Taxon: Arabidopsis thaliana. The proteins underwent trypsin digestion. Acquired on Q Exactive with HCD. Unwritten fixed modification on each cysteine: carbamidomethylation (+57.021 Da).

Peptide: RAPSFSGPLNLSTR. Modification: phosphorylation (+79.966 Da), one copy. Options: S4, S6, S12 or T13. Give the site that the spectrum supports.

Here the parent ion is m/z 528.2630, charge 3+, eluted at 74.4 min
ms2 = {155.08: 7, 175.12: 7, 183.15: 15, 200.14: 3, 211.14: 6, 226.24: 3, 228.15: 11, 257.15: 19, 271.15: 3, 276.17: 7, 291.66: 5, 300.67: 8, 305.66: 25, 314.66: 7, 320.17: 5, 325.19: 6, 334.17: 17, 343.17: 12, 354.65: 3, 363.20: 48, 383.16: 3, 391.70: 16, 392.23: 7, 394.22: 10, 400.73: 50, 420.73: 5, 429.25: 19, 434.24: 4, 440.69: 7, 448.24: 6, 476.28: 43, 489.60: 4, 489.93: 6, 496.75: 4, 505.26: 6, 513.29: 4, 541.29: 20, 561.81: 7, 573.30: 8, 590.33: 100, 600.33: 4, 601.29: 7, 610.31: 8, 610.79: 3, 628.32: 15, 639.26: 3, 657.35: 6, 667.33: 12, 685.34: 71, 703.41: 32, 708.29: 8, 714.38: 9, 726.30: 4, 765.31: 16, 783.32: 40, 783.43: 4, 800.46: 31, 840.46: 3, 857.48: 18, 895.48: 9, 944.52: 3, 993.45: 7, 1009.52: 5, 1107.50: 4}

The site is S4, that is, RAPS(+79.97)FSGPLNLSTR. Fits S4, not S6: b5 at 639.26 and y9 at 944.52. Evidence: y3 at 363.20, y7(2+) at 400.73 and y5 at 590.33. Fits S4. Does not fit S12. The ions y3 at 363.20, y7(2+) at 400.73 and y5 at 590.33 fit S4 and not T13.

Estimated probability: 0.99
Assignments: int GP (155.08), y1 (175.12), int PL-CO (183.15), int PL (211.14), b2 (228.15), b5-H3PO4(2+) (271.15), y2 (276.17), b6-H3PO4(2+) (314.66), int PLN (325.19), b7-H3PO4(2+) (343.17), b6-H2O(2+) (354.65), y3 (363.20), b7-H2O(2+) (383.16), b8-H3PO4(2+) (391.70), b4-H3PO4 (394.22), y7(2+) (400.73), y8-NH3(2+) (420.73), y8(2+) (429.25), b8(2+) (440.69), b9-H3PO4(2+) (448.24), y4 (476.28), b10-H3PO4(2+) (505.26), b5-H3PO4 (541.29), b11-H3PO4(2+) (561.81), y5-NH3 (573.30), y5 (590.33), b11(2+) (610.79), b6-H3PO4 (628.32), b5 (639.26), b7-H3PO4 (685.34), y6 (703.41), b6-H2O (708.29), b6 (726.30), b7-H2O (765.31), b7 (783.32), y7-NH3 (783.43), y7 (800.46), y8-NH3 (840.46), y8 (857.48), b9-H3PO4 (895.48), y9 (944.52), b9 (993.45), b10-H3PO4 (1009.52), b10 (1107.50)